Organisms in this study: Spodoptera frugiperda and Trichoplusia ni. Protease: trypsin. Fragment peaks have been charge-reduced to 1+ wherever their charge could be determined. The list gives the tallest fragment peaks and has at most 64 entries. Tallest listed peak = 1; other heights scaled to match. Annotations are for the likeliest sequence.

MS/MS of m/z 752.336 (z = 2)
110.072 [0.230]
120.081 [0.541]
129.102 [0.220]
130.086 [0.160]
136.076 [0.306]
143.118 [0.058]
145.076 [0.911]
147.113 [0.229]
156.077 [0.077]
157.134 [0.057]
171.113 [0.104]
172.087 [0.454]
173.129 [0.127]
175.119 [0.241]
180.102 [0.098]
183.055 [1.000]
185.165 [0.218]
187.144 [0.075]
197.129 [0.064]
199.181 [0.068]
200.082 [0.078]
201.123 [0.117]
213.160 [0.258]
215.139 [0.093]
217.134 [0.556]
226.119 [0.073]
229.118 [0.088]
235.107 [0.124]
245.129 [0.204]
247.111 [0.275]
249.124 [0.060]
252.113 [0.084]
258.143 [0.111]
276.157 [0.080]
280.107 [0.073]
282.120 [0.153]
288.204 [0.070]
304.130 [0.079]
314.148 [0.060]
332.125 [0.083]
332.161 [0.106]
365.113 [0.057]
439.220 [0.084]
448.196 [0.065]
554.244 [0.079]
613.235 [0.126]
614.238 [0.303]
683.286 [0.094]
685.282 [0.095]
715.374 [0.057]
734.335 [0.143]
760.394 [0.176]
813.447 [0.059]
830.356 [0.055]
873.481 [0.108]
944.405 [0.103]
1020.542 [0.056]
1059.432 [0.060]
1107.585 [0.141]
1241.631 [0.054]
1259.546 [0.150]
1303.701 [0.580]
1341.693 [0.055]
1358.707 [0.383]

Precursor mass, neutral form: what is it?
Taking the proton mass 1.00728 off the m/z and then multiplying by 2 gives 1502.657 Da.

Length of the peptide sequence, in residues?
The peptide has 12 residues.

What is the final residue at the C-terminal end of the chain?
It is lysine (K).

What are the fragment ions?
120.081 = Imm-F, 129.102 = y1-H2O, 130.086 = y1-NH3, 136.076 = Imm-Y, 147.113 = y1, 217.134 = a2, 245.129 = b2, 258.143 = y2-H2O, 276.157 = y2, 314.148 = b3-H2O, 332.161 = b3, 439.220 = y3, 554.244 = y4, 683.286 = y5, 830.356 = y6, 944.405 = y7, 1059.432 = y8, 1259.546 = y10

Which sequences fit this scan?
PFSLDNFEDYEK
Assignment confidence: 99%
Not ruled out: nothing close